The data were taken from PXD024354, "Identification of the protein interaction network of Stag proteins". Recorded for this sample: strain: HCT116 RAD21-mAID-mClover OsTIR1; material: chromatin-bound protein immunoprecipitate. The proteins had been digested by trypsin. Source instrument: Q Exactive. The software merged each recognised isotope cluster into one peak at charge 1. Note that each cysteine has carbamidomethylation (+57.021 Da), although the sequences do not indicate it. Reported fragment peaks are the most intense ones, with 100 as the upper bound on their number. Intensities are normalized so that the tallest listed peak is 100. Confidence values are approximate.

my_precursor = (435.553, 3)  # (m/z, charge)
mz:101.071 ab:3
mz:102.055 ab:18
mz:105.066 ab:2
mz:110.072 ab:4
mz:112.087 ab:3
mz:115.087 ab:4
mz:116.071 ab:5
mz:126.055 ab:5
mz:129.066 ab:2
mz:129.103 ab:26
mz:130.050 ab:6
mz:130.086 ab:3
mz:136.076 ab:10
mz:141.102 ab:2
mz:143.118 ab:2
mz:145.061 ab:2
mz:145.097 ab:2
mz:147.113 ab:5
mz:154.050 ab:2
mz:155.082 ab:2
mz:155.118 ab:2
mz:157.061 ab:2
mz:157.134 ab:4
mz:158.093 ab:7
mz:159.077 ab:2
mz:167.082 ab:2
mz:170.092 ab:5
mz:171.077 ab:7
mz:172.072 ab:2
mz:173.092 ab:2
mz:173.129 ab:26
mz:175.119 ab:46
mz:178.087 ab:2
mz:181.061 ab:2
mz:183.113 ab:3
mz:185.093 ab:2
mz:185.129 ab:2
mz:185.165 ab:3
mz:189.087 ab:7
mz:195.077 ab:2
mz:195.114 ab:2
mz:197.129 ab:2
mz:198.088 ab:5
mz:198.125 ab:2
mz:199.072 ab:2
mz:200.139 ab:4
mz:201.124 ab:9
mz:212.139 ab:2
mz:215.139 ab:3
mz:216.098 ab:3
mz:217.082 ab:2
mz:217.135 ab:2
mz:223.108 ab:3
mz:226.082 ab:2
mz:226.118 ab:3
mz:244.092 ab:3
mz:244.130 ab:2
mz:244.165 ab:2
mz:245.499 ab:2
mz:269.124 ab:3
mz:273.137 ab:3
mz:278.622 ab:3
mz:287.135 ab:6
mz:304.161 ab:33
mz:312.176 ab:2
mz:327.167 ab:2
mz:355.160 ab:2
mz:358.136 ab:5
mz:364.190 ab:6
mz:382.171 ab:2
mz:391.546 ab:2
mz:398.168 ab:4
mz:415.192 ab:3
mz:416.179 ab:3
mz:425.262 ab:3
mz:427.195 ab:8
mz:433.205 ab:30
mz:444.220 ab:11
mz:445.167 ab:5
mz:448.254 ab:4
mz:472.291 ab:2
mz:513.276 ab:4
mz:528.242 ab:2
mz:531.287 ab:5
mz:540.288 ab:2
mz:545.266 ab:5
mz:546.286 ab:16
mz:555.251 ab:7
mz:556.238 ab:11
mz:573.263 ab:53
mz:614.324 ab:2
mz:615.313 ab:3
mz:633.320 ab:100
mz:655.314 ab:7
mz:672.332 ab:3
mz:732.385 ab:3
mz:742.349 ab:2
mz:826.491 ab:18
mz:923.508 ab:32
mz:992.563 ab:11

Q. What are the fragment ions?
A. 102.055 imm. E, 112.087 imm. R-NH3, 145.061 int. SG, 158.093 y1-NH3, 172.072 int. GN, 173.129 int. SI-CO, 175.119 y1, 183.113 int. SI-H2O, 198.125 b2-H2O, 201.124 int. SI, 216.098 int. NE-CO, 226.082 int. NE-H2O, 244.092 int. NE, 278.622 b6-NH3++, 287.135 b6++, 304.161 y2, 358.136 int. GGNE, 415.192 y3-H2O, 416.179 y3-NH3, 427.195 b5-NH3, 433.205 y3, 444.220 b5, 545.266 y10++, 546.286 y4, 555.251 b6-H2O, 556.238 b6-NH3, 573.263 b6, 615.313 y5-H2O, 633.320 y5, 672.332 b7, 732.385 y6

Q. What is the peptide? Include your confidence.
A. KSGGNEVSIEER
Match confidence: almost certain
Other possibilities: none

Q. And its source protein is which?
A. WD repeat-containing protein 43 (WDR43, Q15061), residues 430 to 441.

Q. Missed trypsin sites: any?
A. 1, on the C-terminal side of K1.